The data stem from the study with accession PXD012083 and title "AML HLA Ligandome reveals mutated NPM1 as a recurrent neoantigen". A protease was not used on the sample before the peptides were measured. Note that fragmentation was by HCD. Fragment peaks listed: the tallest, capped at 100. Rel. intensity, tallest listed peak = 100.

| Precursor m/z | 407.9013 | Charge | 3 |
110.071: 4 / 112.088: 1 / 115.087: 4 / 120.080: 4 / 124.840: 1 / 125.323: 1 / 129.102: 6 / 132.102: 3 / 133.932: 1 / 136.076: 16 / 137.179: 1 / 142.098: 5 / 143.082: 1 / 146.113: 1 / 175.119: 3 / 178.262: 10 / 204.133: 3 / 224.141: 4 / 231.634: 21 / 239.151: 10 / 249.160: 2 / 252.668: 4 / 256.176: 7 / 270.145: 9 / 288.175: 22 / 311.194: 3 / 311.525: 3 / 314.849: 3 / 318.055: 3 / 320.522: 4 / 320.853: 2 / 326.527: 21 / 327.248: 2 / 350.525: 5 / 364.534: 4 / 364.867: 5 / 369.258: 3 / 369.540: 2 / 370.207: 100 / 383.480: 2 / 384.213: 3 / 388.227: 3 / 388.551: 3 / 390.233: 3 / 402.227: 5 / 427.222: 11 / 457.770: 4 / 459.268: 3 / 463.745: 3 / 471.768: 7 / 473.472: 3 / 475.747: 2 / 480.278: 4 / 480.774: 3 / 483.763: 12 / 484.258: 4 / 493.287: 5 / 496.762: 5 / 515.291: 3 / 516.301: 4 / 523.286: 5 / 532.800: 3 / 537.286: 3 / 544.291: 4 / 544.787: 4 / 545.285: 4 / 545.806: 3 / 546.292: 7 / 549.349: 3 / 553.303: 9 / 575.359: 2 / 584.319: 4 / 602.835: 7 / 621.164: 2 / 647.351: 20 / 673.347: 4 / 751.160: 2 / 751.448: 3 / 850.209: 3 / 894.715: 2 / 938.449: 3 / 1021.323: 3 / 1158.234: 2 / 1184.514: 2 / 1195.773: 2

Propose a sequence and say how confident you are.
VRIYDRRML (confidence 0.99)

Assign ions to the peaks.
y1 (132.102) | y4++ (288.175) | y6++ (427.222) | y7++ (483.763) | b2 (256.176) | b3 (369.258) | b5 (647.351) | b6++ (402.227) | b7++ (480.278) | b8++ (545.806) | y5-NH3 (673.347) | y8-NH3++ (553.303) | b2-NH3 (239.151) | b2-NH3++ (120.080) | b4-NH3 (515.291) | b7-NH3++ (471.768) | b8-NH3++ (537.286) | R-NH3 immonium (112.088) | Y immonium (136.076)

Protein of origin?
DDB1- and CUL4-associated factor 6 (DCAF6, Q58WW2), residues 216 to 224.

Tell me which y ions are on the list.
y1, y4, y6 and y7.

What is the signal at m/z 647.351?
That's b5 at m/z 647.351, in other words the first 5 residues (VRIYD), charge 1+.

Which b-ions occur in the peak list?
b2, b3, b5, b6, b7 and b8.